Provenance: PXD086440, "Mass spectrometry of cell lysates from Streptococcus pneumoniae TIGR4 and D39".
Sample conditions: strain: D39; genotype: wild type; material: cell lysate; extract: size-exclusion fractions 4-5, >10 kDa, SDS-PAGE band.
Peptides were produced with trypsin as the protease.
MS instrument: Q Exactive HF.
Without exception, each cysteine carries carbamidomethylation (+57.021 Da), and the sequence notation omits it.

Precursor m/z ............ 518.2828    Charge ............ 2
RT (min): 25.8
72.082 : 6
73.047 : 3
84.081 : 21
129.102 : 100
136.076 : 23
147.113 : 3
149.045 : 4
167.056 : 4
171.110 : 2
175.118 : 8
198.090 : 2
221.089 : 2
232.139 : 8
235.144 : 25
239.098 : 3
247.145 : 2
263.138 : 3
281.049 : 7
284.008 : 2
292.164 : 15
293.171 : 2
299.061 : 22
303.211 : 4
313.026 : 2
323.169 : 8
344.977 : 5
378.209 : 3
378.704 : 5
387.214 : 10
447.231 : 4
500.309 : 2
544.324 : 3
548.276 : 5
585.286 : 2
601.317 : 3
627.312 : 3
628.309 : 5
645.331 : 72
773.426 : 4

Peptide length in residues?
Its length is 9 residues.

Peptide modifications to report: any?
The answer is no.

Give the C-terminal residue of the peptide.
Arginine (R).

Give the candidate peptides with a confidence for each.
VYKPTTNGR
Assignment confidence: 99%
Other possibilities: n/a

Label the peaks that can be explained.
y6	645.33
a2	235.14
immonium Y	136.08
immonium K-NH3	84.08
int. YK	292.16
y7++	387.21
y6++	323.17
y2	232.14
y1	175.12
immonium V	72.08
y7-NH3++	378.70
y5	548.28
y6-NH3	628.31
y7	773.43
y4	447.23
b2	263.14
y7-H2O++	378.21
y6-H2O	627.31

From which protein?
Large ribosomal subunit protein uL2 (rplB, Q04MN3, Streptococcus pneumoniae), residues 5 to 13.